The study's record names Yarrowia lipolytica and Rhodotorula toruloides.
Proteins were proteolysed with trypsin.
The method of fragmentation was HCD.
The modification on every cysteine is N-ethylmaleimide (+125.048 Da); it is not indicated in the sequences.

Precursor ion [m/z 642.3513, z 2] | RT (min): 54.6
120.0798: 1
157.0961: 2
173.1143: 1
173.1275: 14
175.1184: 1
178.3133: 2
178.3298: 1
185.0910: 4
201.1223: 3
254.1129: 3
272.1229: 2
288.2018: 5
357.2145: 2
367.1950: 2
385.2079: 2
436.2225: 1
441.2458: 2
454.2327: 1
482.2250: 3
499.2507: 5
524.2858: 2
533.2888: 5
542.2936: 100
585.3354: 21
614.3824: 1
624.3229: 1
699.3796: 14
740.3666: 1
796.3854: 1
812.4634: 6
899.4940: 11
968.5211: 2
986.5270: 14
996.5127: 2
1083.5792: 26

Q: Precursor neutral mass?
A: It comes to 1282.688 Da, via (m/z − 1.00728) × 2.

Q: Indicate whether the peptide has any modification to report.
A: No, there is none to report.

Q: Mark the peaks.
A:
- y1 +R, 175.1184
- y2 +I, 288.2018
- y7, 812.4634
- y8 +S, 899.4940
- y9 +S, 986.5270
- y10 +P, 1083.5792
- y10++, 542.2936
- b2 +SI, 201.1223
- b4 +PS, 385.2079
- b10, 996.5127
- y8-H2O++, 441.2458
- y9-H2O, 968.5211
- y10-H2O++, 533.2888
- b4-H2O, 367.1950
- b5-H2O, 454.2327
- a2, 173.1275
- a4, 357.2145
- PS-CO internal, 157.0961
- PS internal, 185.0910
- PSS-H2O internal, 254.1129
- PSS internal, 272.1229
- PSSLN internal, 499.2507

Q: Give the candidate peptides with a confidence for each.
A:
#1 SIPSSLNPAEIR (0.99)